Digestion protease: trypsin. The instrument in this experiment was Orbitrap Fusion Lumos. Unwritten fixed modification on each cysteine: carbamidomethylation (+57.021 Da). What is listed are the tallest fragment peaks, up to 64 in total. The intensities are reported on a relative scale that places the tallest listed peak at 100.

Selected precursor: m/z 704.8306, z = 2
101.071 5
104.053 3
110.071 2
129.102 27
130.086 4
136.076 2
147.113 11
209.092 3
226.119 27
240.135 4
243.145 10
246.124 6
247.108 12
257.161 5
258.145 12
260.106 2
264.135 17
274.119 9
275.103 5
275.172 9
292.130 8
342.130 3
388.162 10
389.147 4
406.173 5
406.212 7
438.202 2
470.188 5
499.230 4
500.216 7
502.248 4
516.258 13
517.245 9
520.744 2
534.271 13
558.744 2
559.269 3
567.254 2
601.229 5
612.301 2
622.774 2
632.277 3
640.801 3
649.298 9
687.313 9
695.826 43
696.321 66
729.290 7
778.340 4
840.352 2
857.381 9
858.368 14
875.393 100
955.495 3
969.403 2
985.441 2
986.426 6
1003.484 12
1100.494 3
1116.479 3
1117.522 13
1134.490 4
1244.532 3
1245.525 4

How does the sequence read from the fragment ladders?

Neutral mass 1407.647 Da (precursor m/z 704.8306, 2+).

The y series goes from the C-terminus, and its starting value is water plus a proton (19.018):
y1 147.113: +128.095 = K
y2 275.172: +128.059 = Q
y3 406.212: +131.040 = M
y5 649.298: +243.086 = maybe D + Q, or E + N, or G + W; order not shown
y6 778.340: +129.042 = E
y8 1003.484: +225.144 = maybe K + P; order not shown
y9 1117.522: +114.038 = N
Step from the last y ion to MH+: 291.13 = maybe Q + Y; order not shown

Reading from the N-terminal end, the b series starts at a proton (1.007):
b2 292.130: +291.123 = maybe Q + Y; order not shown
b3 406.173: +114.043 = N
b4 534.271: +128.098 = K
b? 875.393: +341.122 = a gap, left open
b? 1134.490: +259.097 = maybe C(+57.02) + V, or M + Q; order not shown
The last b ion falls 256.15 short of MH+ minus water, which corresponds to maybe K + Q; order not shown

b 534.271 plus y 778.340 differs from the neutral mass plus two protons by 97.05 = P
b 875.393 plus y 649.298 differs from the neutral mass plus two protons by 115.03 = D
b 875.393 plus y 406.212 differs from the neutral mass plus two protons by 128.06 = Q

Reading, N- to C-terminus: [291.123 Da]NKPEDQMQK (unresolved stretches are given as masses).

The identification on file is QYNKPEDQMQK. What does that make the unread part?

291.123 = QY (calculated 291.122)
Total: 1407.645 Da calculated, 1407.647 Da from the precursor.

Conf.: 99%
Identified fragments: a1+ (101.071), imm(M) (104.053), y1-H2O+ (129.102), y1-NH3+ (130.086), imm(Y) (136.076), y1+ (147.113), int NK (243.145), y2-H2O+ (257.161), y2-NH3+ (258.145), int QM (260.106), a2+ (264.135), b2-H2O+ (274.119), b2-NH3+ (275.103), y2+ (275.172), b2+ (292.130), int PED (342.130), b3-H2O+ (388.162), b3-NH3+ (389.147), b3+ (406.173), y3+ (406.212), b7++ (438.202), int PEDQ (470.188), y8++ (502.248), b4-H2O+ (516.258), b4-NH3+ (517.245), b4+ (534.271), b9-H2O++ (558.744), y9++ (559.269), int PEDQM (601.229), b10-H2O++ (622.774), y5-NH3+ (632.277), y10++ (640.801), y5+ (649.298), precursor-H2O++ (695.826), precursor-NH3++ (696.321), int PEDQMQ (729.290), y6+ (778.340), b7-H2O+ (857.381), b7-NH3+ (858.368), b7+ (875.393), b8-H2O+ (985.441), b8-NH3+ (986.426), y8+ (1003.484), b9-H2O+ (1116.479), y9+ (1117.522), b9+ (1134.490), b10-H2O+ (1244.532), b10-NH3+ (1245.525)